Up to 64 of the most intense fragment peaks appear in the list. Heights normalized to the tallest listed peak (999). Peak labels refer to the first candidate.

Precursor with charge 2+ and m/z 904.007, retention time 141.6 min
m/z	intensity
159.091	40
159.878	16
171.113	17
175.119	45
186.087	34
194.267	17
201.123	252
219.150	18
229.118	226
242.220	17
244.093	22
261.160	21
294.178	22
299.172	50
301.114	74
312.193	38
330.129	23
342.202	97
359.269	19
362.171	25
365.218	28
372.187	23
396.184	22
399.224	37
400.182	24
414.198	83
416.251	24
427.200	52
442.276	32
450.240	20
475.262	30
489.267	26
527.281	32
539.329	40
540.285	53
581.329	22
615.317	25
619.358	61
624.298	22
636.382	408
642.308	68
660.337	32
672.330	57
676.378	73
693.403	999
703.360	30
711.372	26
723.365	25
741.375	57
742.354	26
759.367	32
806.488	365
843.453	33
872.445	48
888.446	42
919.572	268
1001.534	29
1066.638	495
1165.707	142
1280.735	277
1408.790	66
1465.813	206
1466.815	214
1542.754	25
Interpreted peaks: 175.119 is y1; 442.276 is y4; 539.329 is y5; 636.382 is y6; 693.403 is y7; 806.488 is y8; 919.572 is y9; 1066.638 is y10; 1165.707 is y11; 1280.735 is y12; 1408.790 is y13; 1465.813 is y14; 229.118 is b2; 342.202 is b3; 399.224 is b4; 527.281 is b5; 642.308 is b6; 741.375 is b7; 888.446 is b8; 1001.534 is b9; 619.358 is y6-NH3; 676.378 is y7-NH3; 624.298 is b6-H2O; 723.365 is b7-H2O; 201.123 is a2; 171.113 is internal LG; 186.087 is internal GQ; 244.093 is internal QD; 261.160 is internal FL; 299.172 is internal LGQ; 301.114 is internal GQD; 362.171 is internal DVF; 365.218 is internal IGPP; 400.182 is internal GQDV; 414.198 is internal LGQD; 1466.815 is y14 isotope
Peptide call: DLLGQDVFLIGPPGPLR
Estimated confidence: secure, 99%
Other candidates: none
Cleavages seen: 13 of 16; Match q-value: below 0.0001; Organism: Homo sapiens; Measured neutral mass: 1805.999 Da

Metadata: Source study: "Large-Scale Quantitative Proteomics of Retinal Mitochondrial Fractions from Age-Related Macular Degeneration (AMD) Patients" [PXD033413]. The sample analysed here came from Homo sapiens. Experimental condition: material: retinal pigment epithelium, organelle-enriched fraction; clinical group: no AMD (Minnesota Grading System stage 1). The proteins underwent trypsin digestion. Measured on Orbitrap Fusion Lumos.